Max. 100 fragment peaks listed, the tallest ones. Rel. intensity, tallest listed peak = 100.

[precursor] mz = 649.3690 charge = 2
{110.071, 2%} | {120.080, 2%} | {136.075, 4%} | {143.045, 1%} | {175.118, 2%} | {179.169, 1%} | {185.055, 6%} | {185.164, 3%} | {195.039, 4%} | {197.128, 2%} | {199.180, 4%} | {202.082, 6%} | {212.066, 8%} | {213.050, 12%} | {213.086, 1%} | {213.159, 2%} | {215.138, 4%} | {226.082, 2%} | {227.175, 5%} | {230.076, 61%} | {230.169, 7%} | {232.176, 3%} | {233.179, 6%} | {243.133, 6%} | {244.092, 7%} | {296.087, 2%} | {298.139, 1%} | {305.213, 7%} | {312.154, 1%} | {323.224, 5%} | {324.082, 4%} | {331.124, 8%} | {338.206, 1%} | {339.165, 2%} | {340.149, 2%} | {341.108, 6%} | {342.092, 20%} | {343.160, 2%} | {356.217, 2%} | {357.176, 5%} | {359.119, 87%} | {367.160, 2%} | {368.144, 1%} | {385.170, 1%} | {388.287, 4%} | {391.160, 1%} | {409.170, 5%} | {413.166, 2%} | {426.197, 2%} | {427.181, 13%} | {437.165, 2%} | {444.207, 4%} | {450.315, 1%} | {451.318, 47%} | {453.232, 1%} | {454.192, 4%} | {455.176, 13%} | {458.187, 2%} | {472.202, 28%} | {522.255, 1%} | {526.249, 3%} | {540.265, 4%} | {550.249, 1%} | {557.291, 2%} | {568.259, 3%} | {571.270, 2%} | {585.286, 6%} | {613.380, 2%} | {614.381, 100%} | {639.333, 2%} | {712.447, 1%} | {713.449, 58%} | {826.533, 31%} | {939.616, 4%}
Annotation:
m/z 451.318: y1 +K[TMTpro]
m/z 614.381: y2 +Y
m/z 713.449: y3 +V
m/z 826.533: y4 +L
m/z 939.616: y5 +L
m/z 230.076: b2 +DN
m/z 359.119: b3 +E
m/z 472.202: b4 +L
m/z 585.286: b5 +L
m/z 212.066: b2-H2O
m/z 213.050: b2-NH3
m/z 341.108: b3-H2O
m/z 342.092: b3-NH3
m/z 454.192: b4-H2O
m/z 455.176: b4-NH3
m/z 568.259: b5-NH3
m/z 202.082: a2
m/z 331.124: a3
m/z 444.207: a4
m/z 557.291: a5
m/z 185.164: int. LV-CO
m/z 199.180: int. LL-CO
m/z 213.159: int. LV
m/z 215.138: int. EL-CO
m/z 226.082: int. NE-H2O
m/z 227.175: int. LL
m/z 243.133: int. EL
m/z 244.092: int. NE
m/z 338.206: int. ELL-H2O
m/z 339.165: int. NEL-H2O
m/z 356.217: int. ELL
m/z 357.176: int. NEL
m/z 136.075: immonium Y
m/z 305.213: tag ion
Best match: DNELLVYK[TMTpro]
Assignment confidence: confident, 99%
Alternative assignments: n/a
Modifications: a TMTpro tag on K8
Precursor error: -1.2 ppm
Explained intensity: 84%
Backbone bonds with an ion: 6 of 7
From protein: Serum amyloid P-component (APCS, P02743)
Residues: 77-84
Taxon: Homo sapiens
Observed mass: 1296.723 Da
Order taken from the database: D1-N2

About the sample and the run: The specimen is from Homo sapiens. Proteins were cut into peptides with trypsin. MS2 spectra: HCD, acquired on Orbitrap Exploris 480.